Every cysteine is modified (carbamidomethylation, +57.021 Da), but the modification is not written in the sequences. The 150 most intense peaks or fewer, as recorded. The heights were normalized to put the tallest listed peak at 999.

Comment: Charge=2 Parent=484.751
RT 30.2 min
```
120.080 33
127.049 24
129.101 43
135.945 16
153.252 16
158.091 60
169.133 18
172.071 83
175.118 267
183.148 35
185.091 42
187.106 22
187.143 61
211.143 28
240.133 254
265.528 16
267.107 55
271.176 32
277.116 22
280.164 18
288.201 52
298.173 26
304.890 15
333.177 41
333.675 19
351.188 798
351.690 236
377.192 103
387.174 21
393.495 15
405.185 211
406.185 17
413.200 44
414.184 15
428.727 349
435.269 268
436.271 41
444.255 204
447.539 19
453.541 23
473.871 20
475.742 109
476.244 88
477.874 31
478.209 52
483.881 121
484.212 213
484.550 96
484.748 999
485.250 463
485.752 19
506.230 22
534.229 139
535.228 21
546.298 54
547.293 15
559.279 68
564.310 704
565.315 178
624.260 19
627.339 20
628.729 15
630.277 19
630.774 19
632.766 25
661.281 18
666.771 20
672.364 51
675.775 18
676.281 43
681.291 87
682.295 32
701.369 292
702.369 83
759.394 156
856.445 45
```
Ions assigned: 120.080 imm. F; 127.049 a2; 158.091 y1-NH3; 175.118 y1; 240.133 a3; 267.107 internal-HE; 271.176 y2-NH3; 277.116 internal-EF; 288.201 y2; 351.188 y5++; 351.690 y5++ 13C; 377.192 a4; 387.174 b4-H2O; 405.185 b4; 406.185 b4 13C; 435.269 y3; 436.271 y3 13C; 475.742 parent-H2O++; 476.244 parent-H2O++ 13C; 484.748 parent++; 485.250 parent++ 13C; 485.752 parent++ 13C2; 506.230 a5; 534.229 b5; 535.228 b5 13C; 546.298 y4-H2O; 564.310 y4; 565.315 y4 13C; 681.291 b6; 682.295 b6 13C; 701.369 y5; 702.369 y5 13C
Assignment: D(-18.01)GIHEFLR 85%
Modified residues: dehydration on D1; Calculated monoisotopic mass: 967.4876 Da; Matched intensity: 72%; Bond coverage: 5 of 7; Precursor neutral mass: 967.487 Da

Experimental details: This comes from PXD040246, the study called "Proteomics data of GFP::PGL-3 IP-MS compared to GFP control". Sample organism: Caenorhabditis elegans. Digestion: trypsin. Instrument: Orbitrap Exploris 480, HCD.